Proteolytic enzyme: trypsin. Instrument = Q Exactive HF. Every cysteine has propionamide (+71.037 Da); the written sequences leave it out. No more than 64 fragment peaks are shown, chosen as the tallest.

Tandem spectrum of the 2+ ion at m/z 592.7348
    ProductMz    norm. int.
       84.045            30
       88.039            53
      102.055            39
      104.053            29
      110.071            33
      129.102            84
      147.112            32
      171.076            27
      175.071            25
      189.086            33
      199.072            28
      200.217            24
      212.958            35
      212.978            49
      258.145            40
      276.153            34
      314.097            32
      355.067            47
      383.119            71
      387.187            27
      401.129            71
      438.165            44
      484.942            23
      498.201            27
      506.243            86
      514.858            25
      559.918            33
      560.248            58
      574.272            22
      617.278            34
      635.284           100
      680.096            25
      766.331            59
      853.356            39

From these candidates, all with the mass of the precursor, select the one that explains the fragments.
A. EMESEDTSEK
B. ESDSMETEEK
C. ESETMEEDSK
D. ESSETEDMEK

ESDSMETEEK, choice B.

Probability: 99%
Assigned peaks:
y5: 635.284
y4: 506.243
y1-H2O: 129.102
b4-H2O: 401.129
y6: 766.331
D immonium: 88.039
y2-H2O: 258.145
a1: 102.055
y7: 853.356
y2: 276.153
y5-H2O: 617.278
a2: 189.086
b3-H2O: 314.097
y1: 147.112
E-H2O immonium: 84.045
M immonium: 104.053
b2-H2O: 199.072
y3-H2O: 387.187